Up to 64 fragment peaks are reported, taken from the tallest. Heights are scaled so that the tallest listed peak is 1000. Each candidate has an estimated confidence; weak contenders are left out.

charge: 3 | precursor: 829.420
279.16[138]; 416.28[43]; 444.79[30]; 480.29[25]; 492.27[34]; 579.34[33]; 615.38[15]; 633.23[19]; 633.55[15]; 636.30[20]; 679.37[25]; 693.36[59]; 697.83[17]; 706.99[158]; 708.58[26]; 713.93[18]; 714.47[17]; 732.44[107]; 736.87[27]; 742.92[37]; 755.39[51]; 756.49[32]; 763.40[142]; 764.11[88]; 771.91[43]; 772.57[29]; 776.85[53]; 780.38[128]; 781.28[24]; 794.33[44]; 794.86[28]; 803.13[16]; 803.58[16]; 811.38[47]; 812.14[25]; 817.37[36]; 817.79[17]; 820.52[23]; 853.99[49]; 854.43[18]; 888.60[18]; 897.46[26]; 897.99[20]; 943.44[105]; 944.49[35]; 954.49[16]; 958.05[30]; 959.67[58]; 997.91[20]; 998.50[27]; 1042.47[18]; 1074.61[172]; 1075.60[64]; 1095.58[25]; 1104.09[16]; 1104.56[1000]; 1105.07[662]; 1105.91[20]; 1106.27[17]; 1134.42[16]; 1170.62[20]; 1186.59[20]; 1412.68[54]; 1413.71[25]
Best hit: (tmtpro)-GAVTVVGADPEGSVYSGGSGRPY - 0.99
Molecular formula: C102[13C]7H169N27[15N]2O37; Theoretical neutral mass: 2485.2410 Da; Explained intensity: 62%; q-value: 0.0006; From protein: Cystathionine beta-synthase (KY5_3275c, A0A291Q9Y4); Residues: 199-221; Organism: Streptomyces formicae; Peptide ends: one end was not made by the enzyme; Order not fixed by the main ion series: G1-V5, V6-G7, P10-E11, G20-R21, P22-Y23
What each peak is: 279.16 (y2); 492.27 (y4); 579.34 (y5); 636.30 (y6); 693.36 (y7); 780.38 (y8); 943.44 (y9); 1042.47 (y10); 1186.59 (y12); 1412.68 (y14); 706.99 (y14 2+); 732.44 (b5); 888.60 (b7); 959.67 (b8); 1074.61 (b9); 679.37 (b12 2+); 772.57 (b14 2+); 853.99 (b15 2+); 897.46 (b16 2+); 1104.56 (b21 2+); 755.39 (y15-H2O 2+); 1095.58 (b21-H2O 2+); 763.40 (y8-NH3 or b14-H2O 2+); 781.28 (y8 isotope); 944.49 (y9 isotope); 1075.60 (b9 isotope); 1413.71 (y14 isotope)

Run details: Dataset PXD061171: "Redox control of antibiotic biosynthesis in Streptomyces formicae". Sample: Streptomyces formicae. The sample: material: whole-cell biomass; medium: SFM agar; time: 5 days growth. Cleavage enzyme: trypsin. MS instrument: Orbitrap Eclipse | fragmentation: CID. MS2 resolution: low (0.5 m/z tolerance).